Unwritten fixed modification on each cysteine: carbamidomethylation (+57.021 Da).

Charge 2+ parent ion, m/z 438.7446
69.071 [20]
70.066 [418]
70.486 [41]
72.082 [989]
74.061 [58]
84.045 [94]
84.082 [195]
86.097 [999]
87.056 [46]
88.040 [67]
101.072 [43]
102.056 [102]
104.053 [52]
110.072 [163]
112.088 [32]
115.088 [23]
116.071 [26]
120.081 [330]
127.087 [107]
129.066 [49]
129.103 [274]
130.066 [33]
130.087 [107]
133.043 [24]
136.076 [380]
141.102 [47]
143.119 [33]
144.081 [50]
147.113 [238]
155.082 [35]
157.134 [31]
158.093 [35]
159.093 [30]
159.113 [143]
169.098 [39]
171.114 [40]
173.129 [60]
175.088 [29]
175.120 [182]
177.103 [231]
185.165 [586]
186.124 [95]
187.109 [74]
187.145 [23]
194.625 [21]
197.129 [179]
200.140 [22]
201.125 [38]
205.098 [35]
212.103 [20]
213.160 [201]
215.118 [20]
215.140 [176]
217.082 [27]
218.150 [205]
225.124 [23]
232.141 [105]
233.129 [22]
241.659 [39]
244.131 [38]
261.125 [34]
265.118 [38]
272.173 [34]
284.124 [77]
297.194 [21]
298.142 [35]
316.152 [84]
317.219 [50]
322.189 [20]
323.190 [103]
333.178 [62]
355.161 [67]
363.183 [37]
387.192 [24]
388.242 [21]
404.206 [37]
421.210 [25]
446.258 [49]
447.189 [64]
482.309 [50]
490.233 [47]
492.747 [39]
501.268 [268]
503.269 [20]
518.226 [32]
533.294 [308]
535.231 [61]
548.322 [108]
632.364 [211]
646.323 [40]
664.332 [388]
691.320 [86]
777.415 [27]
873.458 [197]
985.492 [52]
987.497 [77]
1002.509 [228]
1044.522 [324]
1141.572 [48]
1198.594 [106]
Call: VIYPADAK
Reliability: 99%
PTMs: none
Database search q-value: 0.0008
Order not fixed by the main ion series: P4-A5
Fragment ions: y1 147.113; y2 218.150; y3 333.178; y5 501.268; y6 664.332; y7 777.415; b2 213.160; y1-H2O 129.103; y1-NH3 130.087; y2-H2O 200.140; y2-NH3 201.125; y3-NH3 316.152; y4-NH3 387.192; y6-H2O 646.323; a2 185.165; int. PA-CO 141.102; int. PA 169.098; int. YP-CO 233.129; int. YP 261.125; int. PAD 284.124; int. PADA 355.161; int. YPAD 447.189; immonium P 70.066; immonium V 72.082; immonium K-NH3 84.082; immonium L/I 86.097; immonium D 88.040; immonium Y 136.076

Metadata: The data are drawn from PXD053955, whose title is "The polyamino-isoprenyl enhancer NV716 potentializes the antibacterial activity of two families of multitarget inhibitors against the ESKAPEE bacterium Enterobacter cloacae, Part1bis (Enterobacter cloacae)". Derived from Enterobacter cloacae. Conditions of this sample: strain: ATCC 23355; material: cell lysate; extract: streptavidin enrichment of click-labelled proteins. enzyme=trypsin. The data come from Q Exactive Plus. These are deconvoluted peaks, so an ion of higher charge, the precursor included, can appear at its 1+ m/z.